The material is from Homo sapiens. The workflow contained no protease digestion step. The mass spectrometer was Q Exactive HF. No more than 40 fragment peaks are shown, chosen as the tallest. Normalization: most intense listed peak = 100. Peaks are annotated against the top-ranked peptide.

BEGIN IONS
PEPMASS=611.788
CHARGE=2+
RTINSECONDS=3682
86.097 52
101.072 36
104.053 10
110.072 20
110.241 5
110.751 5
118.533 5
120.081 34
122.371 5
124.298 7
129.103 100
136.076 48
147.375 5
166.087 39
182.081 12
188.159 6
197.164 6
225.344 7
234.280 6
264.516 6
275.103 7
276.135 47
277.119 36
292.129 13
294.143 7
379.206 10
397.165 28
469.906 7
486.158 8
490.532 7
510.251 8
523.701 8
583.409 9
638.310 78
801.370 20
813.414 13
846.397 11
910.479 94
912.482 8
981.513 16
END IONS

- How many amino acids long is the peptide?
  The peptide has 9 residues.

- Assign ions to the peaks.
  166.087 is y1 +F; 294.143 is y2 +Q; 397.165 is b3 +MQH; 510.251 is b4 +L; 638.310 is b5 +Q; 801.370 is b6 +Y; 276.135 is y2-H2O; 277.119 is y2-NH3; 292.129 is QY internal; 379.206 is QHL internal; 86.097 is imm L/I; 101.072 is imm Q; 104.053 is imm M; 110.072 is imm H; 120.081 is imm F; 136.076 is imm Y

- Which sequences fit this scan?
  * MQHLQYQQF 0.99

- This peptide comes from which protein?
  GRB10-interacting GYF protein 2 (GIGYF2, Q6Y7W6), residues 622 to 630.

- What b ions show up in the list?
  b3, b4, b5 and b6.

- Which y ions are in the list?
  y1 and y2.

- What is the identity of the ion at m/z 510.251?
  Ion: b4. m/z: 510.251. Corresponds to the first 4 residues (MQHL), charge 1+.